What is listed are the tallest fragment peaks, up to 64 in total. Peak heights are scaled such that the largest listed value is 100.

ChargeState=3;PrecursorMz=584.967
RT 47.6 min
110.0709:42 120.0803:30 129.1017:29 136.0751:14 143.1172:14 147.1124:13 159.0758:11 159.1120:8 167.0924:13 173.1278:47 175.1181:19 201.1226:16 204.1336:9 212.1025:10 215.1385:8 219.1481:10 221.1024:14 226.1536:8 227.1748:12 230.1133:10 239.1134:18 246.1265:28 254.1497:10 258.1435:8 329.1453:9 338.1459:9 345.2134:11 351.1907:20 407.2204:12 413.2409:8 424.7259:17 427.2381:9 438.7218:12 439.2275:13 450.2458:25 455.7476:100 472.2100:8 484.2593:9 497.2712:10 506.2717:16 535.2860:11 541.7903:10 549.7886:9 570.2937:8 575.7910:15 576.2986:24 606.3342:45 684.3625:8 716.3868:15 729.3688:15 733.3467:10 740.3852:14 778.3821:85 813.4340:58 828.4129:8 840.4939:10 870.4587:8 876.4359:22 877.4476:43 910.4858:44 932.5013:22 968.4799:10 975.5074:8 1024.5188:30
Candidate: C[Carbamidomethyl]LGKNGVFVD[Carbamidomethyl]GVFQR [75%]
Interpreted peaks:
110.0709:42[unassigned] 120.0803:30[imm(F)] 129.1017:29[unassigned] 136.0751:14[unassigned] 143.1172:14[unassigned] 147.1124:13[unassigned] 159.0758:11[unassigned] 159.1120:8[unassigned] 167.0924:13[unassigned] 173.1278:47[unassigned] 175.1181:19[y1] 201.1226:16[unassigned] 204.1336:9[unassigned] 212.1025:10[unassigned] 215.1385:8[unassigned] 219.1481:10[unassigned] 221.1024:14[unassigned] 226.1536:8[unassigned] 227.1748:12[unassigned] 230.1133:10[unassigned] 239.1134:18[unassigned] 246.1265:28[a2] 254.1497:10[unassigned] 258.1435:8[unassigned] 329.1453:9[internal VD[Carbamidomethyl]G] 338.1459:9[unassigned] 345.2134:11[unassigned] 351.1907:20[unassigned] 407.2204:12[unassigned] 413.2409:8[unassigned] 424.7259:17[unassigned] 427.2381:9[unassigned] 438.7218:12[b8^2] 439.2275:13[y7^2] 450.2458:25[y3] 455.7476:100[unassigned] 472.2100:8[unassigned] 484.2593:9[unassigned] 497.2712:10[unassigned] 506.2717:16[unassigned] 535.2860:11[unassigned] 541.7903:10[unassigned] 549.7886:9[unassigned] 570.2937:8[unassigned] 575.7910:15[unassigned] 576.2986:24[unassigned] 606.3342:45[y5] 684.3625:8[unassigned] 716.3868:15[unassigned] 729.3688:15[b7] 733.3467:10[unassigned] 740.3852:14[y13^2] 778.3821:85[y6] 813.4340:58[unassigned] 828.4129:8[unassigned] 840.4939:10[unassigned] 870.4587:8[unassigned] 876.4359:22[b8] 877.4476:43[y7] 910.4858:44[unassigned] 932.5013:22[unassigned] 968.4799:10[unassigned] 975.5074:8[b9] 1024.5188:30[y8]

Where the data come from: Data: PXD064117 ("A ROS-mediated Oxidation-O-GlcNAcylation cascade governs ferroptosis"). Organism(s): Homo sapiens. Experimental condition: material: immunoprecipitated FOXK2 protein; extract: FOXK2 immunoprecipitation, S-Trap digest. Digestion of the proteins employed trypsin. Acquisition: HCD on Orbitrap Fusion Lumos.